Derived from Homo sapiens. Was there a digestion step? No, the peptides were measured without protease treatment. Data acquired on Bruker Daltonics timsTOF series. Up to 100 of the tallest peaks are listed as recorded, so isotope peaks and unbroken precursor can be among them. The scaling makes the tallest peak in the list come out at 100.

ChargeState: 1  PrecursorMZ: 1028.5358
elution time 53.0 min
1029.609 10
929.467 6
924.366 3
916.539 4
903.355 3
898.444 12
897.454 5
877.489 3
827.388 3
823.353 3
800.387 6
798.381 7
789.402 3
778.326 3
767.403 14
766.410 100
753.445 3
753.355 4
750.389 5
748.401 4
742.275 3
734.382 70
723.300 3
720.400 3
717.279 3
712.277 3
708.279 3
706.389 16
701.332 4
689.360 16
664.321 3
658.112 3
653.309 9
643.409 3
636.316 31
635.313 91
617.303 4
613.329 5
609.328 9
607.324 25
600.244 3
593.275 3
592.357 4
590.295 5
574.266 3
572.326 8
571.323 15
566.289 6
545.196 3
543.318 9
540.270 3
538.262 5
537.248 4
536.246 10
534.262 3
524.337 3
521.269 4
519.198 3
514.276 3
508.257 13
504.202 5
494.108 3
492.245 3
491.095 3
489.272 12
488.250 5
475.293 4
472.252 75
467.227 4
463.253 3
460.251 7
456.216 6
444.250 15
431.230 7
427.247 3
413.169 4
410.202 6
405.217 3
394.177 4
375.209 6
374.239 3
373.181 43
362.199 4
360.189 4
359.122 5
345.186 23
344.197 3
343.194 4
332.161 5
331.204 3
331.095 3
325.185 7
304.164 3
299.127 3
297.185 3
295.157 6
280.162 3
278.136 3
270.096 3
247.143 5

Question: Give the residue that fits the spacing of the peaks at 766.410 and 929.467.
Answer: With a residue mass of 163.063, tyrosine (Y) matches the gap of 163.057.

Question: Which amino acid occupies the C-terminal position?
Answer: That is leucine or isoleucine (L/I).

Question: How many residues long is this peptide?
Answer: The peptide is 9 residues long.

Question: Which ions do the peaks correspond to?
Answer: 295.157 is y2 +YI; 766.410 is y7; 929.467 is y8 +Y; 360.189 is b3 +VYP; 431.230 is b4 +A; 488.250 is b5 +G; 635.313 is b6 +F; 734.382 is b7 +V; 897.454 is b8 +Y; 617.303 is b6-H2O; 460.251 is a5; 607.324 is a6; 706.389 is a7; 304.164 is int GFV; 332.161 is int YPA; 373.181 is int PAGF; 410.202 is int FVY; 467.227 is int GFVY; 472.252 is int PAGFV; 636.316 is b6 13C; 767.403 is y7 13C

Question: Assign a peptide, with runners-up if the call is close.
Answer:
1) VYPAGFVYI (very strong, 99%)

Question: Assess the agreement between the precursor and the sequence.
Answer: Error -9.1 ppm vs. calculated m/z 1028.5451.